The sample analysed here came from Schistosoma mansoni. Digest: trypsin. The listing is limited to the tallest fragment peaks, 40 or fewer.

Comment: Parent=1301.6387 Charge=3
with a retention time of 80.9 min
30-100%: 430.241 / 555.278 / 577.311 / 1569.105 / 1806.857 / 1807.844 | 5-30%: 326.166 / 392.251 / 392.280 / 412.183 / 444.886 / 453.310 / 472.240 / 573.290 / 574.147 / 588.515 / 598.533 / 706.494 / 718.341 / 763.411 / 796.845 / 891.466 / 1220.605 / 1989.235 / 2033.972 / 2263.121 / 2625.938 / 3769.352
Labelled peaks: 430.241 y4, 577.311 y5, 763.411 y7, 891.466 y8, 1806.857 y17, 2033.972 y19, 472.240 b4, 573.290 b5, 326.166 b3-H2O, 555.278 b5-H2O, 718.341 b6-H2O, 2263.121 b21-H2O
Ranking:
1. (+42.01)-SLTQTYQSGQVTSLAVYNLPSSADETEVQSVFPSAR	90%
PTMs: acetylation on the N-terminus | Elemental formula: C169H264N44O62 | Bond coverage: 8 of 35 | Residues whose order the peaks leave open: S1-Q4, Y6-Y17, N18-L19, P20-V28, S30-V31, P33-R36